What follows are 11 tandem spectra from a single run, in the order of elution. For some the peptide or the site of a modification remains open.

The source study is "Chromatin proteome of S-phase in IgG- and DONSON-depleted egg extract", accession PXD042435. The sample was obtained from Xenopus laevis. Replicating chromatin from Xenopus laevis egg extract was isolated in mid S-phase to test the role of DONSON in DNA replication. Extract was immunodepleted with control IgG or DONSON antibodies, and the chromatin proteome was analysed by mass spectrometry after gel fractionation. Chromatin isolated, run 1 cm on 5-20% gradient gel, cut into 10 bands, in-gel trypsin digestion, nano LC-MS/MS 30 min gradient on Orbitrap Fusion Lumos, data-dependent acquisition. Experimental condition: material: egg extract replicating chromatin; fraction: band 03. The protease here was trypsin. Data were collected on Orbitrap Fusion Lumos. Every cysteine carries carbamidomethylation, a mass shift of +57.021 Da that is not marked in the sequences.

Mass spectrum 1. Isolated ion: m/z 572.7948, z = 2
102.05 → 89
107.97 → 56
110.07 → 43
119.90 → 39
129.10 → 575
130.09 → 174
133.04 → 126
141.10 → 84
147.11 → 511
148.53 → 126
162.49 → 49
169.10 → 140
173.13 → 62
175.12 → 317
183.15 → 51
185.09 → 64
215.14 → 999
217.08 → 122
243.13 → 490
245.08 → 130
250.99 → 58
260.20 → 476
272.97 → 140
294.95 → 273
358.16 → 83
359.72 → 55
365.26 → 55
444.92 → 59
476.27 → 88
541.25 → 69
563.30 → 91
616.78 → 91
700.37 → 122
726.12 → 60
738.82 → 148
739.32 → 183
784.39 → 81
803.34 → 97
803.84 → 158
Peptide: unknown

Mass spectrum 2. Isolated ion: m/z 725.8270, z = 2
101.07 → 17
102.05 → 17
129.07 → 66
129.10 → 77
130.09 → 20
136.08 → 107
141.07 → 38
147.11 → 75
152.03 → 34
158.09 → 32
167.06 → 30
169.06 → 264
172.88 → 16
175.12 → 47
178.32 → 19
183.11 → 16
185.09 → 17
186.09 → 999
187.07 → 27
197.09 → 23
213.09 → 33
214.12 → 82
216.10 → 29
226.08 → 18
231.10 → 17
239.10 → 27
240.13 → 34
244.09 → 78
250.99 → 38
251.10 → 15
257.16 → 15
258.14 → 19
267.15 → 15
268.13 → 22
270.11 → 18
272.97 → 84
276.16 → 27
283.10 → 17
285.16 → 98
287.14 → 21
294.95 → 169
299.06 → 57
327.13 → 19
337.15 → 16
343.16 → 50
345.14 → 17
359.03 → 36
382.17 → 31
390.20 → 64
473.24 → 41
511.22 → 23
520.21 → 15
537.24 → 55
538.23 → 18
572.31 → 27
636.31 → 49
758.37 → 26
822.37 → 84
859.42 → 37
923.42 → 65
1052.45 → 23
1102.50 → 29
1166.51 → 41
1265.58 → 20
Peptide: GQVNETGEVM[+15.9949]NEK (confidence 0.99)
Molecular formula: C57H95N17O25S
Bonds covered: 9 of 12
Order taken from the database: G1-Q2, N4-E5, G7-E8
Labelled peaks: 186.09 -> b2, 169.06 -> b2-17, 285.16 -> b3, 822.37 -> y7, 214.12 -> int VN, 244.09 -> int NE, 129.10 -> y1-18, 147.11 -> y1, 923.42 -> y8, 390.20 -> y3, 537.24 -> y4, 343.16 -> int VNE, 636.31 -> y5, 1166.51 -> y10, 473.24 -> y4-64, 859.42 -> y8-64, 213.09 -> int ET-18, 158.09 -> a2, 382.17 -> b4-17, 216.10 -> int NE-28, 1102.50 -> y10-64, 187.07 -> int GE, 276.16 -> y2, 572.31 -> y5-64, 511.22 -> b5-17, 268.13 -> b3-17, 1265.58 -> y11, 130.09 -> y1-17, 258.14 -> y2-18, 327.13 -> int NET-18, 226.08 -> int NE-18, 231.10 -> int ET, 101.07 -> Imm-Q, 345.14 -> int NET, 102.05 -> Imm-E, 520.21 -> y4-17, 257.16 -> a3, 267.15 -> b3-18

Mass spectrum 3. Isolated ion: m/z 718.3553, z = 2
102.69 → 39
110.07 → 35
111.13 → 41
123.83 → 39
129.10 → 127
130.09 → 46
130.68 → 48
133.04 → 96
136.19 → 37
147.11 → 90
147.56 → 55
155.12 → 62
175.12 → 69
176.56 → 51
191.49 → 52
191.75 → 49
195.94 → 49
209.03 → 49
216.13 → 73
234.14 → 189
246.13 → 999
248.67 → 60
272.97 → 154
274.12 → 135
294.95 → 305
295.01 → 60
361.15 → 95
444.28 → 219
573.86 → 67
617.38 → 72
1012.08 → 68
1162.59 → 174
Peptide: CISCQNTKPLSK (confidence 0.90)
Molecular formula: C58H102N18O20S2
Bonds covered: 5 of 11
Source protein: Nuclear pore complex protein Nup153 (ranbp2.L, A0A8J1MB46)
Order taken from the database: C1-I2, C4-K8, P9-L10
Labelled peaks: 246.13 -> a2, 444.28 -> y4, 234.14 -> y2, 1162.59 -> y10, 274.12 -> b2, 129.10 -> y1-18, 133.04 -> a1, 361.15 -> b3, 147.11 -> y1, 216.13 -> y2-18, 130.09 -> y1-17

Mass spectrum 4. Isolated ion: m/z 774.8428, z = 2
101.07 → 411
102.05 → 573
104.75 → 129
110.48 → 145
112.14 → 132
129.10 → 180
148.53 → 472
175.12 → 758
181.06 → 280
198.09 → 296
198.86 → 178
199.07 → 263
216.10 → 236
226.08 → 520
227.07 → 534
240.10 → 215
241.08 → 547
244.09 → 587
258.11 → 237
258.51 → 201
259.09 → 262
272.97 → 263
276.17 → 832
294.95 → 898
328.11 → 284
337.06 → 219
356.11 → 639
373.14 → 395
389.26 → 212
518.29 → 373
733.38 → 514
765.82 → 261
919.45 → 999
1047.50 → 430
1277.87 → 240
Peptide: QDEEQGESQEITR (confidence 0.99)
Molecular formula: C60H97N19O29
Bonds covered: 9 of 12
Source protein: Replication timing regulatory factor 1 S homeolog (rif1.S, I6N3H5)
Order taken from the database: Q1-D2, G6-E7, S8-Q9
Labelled peaks: 919.45 -> y8, 276.17 -> y2, 175.12 -> y1, 356.11 -> b3-17, 244.09 -> b2, 102.05 -> Imm-E, 241.08 -> int EE-18, 227.07 -> b2-17, 226.08 -> b2-18, 733.38 -> y6, 1047.50 -> y9, 101.07 -> a1, 373.14 -> b3, 518.29 -> y4, 259.09 -> int EE, 765.82 -> prec-18^2, 258.11 -> int EQ, 216.10 -> a2, 240.10 -> int EQ-18, 389.26 -> y3

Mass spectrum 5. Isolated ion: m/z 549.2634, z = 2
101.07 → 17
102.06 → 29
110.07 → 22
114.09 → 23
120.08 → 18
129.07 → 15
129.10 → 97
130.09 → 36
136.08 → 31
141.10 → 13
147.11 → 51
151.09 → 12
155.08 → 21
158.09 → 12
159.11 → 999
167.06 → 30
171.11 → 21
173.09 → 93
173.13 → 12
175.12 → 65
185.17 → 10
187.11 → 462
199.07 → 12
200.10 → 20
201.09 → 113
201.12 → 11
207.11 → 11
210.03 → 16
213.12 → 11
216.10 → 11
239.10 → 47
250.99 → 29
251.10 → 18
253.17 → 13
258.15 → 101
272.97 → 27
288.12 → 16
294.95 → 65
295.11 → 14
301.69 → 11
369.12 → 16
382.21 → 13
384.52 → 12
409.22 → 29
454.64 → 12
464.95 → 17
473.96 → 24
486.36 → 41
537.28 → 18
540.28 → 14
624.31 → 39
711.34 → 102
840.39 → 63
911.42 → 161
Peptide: SVAESSQSFR (confidence 0.95)
Molecular formula: C45H72N14O18
Bonds covered: 7 of 9
Order taken from the database: S1-V2, S8-F9
Labelled peaks: 159.11 -> a2, 187.11 -> b2, 911.42 -> y8, 201.09 -> int AE, 711.34 -> y6, 258.15 -> b3, 173.09 -> int AE-28, 175.12 -> y1, 840.39 -> y7, 624.31 -> y5, 102.06 -> Imm-E, 409.22 -> y3, 171.11 -> int VA, 537.28 -> y4, 120.08 -> Imm-F, 101.07 -> Imm-Q, 288.12 -> int AES, 158.09 -> y1-17, 216.10 -> int SQ

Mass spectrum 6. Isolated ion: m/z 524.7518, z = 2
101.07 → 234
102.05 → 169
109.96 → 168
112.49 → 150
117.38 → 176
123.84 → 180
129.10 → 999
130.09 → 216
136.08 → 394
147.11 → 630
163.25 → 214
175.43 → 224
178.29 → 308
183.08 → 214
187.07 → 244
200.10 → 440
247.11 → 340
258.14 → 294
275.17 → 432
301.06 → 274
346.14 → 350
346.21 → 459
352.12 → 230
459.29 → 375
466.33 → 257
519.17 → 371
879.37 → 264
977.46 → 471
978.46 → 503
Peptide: none found

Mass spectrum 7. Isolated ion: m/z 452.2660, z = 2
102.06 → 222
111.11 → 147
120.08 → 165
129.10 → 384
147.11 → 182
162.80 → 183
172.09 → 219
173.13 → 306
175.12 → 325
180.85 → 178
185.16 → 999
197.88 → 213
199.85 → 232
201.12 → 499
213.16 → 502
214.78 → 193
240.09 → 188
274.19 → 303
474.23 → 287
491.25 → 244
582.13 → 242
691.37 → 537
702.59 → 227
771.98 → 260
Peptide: unknown

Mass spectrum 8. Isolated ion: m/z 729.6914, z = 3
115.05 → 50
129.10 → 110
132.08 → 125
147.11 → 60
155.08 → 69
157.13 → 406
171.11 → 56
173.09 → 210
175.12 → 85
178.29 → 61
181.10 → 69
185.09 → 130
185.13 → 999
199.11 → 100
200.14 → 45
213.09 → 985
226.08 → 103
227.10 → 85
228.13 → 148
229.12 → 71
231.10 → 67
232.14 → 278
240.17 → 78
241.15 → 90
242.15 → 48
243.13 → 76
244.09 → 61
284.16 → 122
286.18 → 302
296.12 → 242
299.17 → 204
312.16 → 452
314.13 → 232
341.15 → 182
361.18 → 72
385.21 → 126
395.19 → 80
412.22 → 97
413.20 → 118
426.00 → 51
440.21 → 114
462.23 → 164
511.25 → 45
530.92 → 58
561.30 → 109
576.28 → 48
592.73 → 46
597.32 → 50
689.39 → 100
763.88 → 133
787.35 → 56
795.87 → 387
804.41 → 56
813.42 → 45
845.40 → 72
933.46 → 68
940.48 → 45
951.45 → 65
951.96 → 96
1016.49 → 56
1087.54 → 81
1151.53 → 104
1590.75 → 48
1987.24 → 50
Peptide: LATPDVPENVAM[+15.9949]EDKVTEGR (confidence 0.99)
Molecular formula: C91H151N25O35S
Bonds covered: 13 of 19
Source protein: Replication timing regulatory factor 1 S homeolog (rif1.S, I6N3H5)
Order taken from the database: L1-A2, P4-D5, P7-V10, A11-M12
Labelled peaks: 185.13 -> b2, 312.16 -> int PDV, 157.13 -> a2, 795.87 -> y14^2, 286.18 -> b3, 232.14 -> y2, 296.12 -> int TPD-18, 314.13 -> int TPD, 341.15 -> int PEN, 462.23 -> y4, 763.88 -> y14-64^2, 413.20 -> int TPDV, 440.21 -> int VPEN, 561.30 -> y5, 1151.53 -> y10, 689.39 -> y6, 951.96 -> y17^2 M+1, 175.12 -> y1, 1087.54 -> y10-64, 845.40 -> y15^2, 361.18 -> y3, 181.10 -> y3^2, 933.46 -> y8, 951.45 -> y17^2, 787.35 -> y14-17^2, 804.41 -> y7, 597.32 -> b6, 1590.75 -> y14, 576.28 -> y10^2, 511.25 -> int PENVA

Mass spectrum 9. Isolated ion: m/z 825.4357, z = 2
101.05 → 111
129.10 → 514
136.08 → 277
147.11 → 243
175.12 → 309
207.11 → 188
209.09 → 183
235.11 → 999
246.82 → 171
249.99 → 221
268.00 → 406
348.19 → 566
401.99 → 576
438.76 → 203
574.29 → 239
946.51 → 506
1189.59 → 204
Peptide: YAILNEPFKGEVNR (confidence 0.70); YALLNEPFKGEVNR (confidence 0.20)
Mass alone cannot separate the I and L versions.
Labelled peaks (top candidate): 235.11 -> b2, 348.19 -> b3, 946.51 -> y8, 175.12 -> y1, 136.08 -> Imm-Y, 574.29 -> y5, 1189.59 -> y10, 207.11 -> a2

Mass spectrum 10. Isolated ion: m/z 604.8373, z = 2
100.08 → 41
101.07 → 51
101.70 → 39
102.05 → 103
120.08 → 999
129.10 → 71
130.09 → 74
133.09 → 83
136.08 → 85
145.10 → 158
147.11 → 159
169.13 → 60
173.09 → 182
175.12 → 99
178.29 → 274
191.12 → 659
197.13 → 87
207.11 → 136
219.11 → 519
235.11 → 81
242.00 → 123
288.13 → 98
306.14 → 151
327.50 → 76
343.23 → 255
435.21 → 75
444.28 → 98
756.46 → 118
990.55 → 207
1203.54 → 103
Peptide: FASFAQITPVK (confidence 0.95)
Molecular formula: C58H89N13O15
Bonds covered: 6 of 10
Order taken from the database: F1-A2, A5-I7, P9-V10
Labelled peaks: 120.08 -> Imm-F, 191.12 -> a2, 219.11 -> b2, 343.23 -> y3, 990.55 -> y9, 147.11 -> y1, 306.14 -> b3, 207.11 -> int SF-28, 756.46 -> y7, 444.28 -> y4, 288.13 -> b3-18, 197.13 -> int PV, 235.11 -> int SF, 130.09 -> y1-17, 129.10 -> y1-18, 169.13 -> int PV-28, 101.07 -> Imm-Q

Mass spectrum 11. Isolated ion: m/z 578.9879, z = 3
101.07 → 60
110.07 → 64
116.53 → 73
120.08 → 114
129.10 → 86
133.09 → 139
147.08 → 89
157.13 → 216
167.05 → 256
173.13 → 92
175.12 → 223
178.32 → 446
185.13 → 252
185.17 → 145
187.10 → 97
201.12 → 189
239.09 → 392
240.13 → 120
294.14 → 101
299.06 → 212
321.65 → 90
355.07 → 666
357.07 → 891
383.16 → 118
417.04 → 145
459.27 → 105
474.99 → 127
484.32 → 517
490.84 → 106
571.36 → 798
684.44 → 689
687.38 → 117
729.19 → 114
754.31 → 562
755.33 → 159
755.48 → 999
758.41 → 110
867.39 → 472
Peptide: AAHSSEGNLLAISPVLR (confidence 0.90)
Molecular formula: C75H127N23O24
Bonds covered: 7 of 16
Order taken from the database: A1-N8, P14-L16
Labelled peaks: 755.48 -> y7, 571.36 -> y5, 684.44 -> y6, 754.31 -> b8, 484.32 -> y4, 867.39 -> b9, 185.13 -> int LA, 175.12 -> y1, 157.13 -> int LA-28, 201.12 -> int IS, 173.13 -> int IS-28, 110.07 -> Imm-H